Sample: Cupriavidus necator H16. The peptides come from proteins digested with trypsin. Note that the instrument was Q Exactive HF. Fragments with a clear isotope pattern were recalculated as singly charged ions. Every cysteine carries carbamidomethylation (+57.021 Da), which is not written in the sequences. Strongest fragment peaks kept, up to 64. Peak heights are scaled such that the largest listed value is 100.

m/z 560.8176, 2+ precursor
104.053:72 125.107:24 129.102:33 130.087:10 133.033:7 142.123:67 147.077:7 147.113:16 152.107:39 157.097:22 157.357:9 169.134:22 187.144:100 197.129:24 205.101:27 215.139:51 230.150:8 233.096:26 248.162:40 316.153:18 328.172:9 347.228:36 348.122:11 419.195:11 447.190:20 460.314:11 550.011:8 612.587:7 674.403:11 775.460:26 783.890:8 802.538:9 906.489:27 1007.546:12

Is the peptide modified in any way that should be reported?
No, none to report.

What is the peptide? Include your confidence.
LTMTDVIVTK
ID confidence: 99%
Also possible: none found

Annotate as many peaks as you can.
mz,ion
187.14,a2
104.05,Imm-M
215.14,b2
248.16,y2
347.23,y3
129.10,y1-H2O
205.10,int TM-CO
906.49,y8
233.10,int TM
775.46,y7
197.13,b2-H2O
447.19,int MTDV
316.15,int TDV
147.11,y1
1007.55,y9
460.31,y4
348.12,int MTD
674.40,y6
130.09,y1-NH3
328.17,b3-H2O
230.15,y2-H2O

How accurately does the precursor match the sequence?
The calculated value is m/z 560.8177, and the resulting error is -0.3 ppm.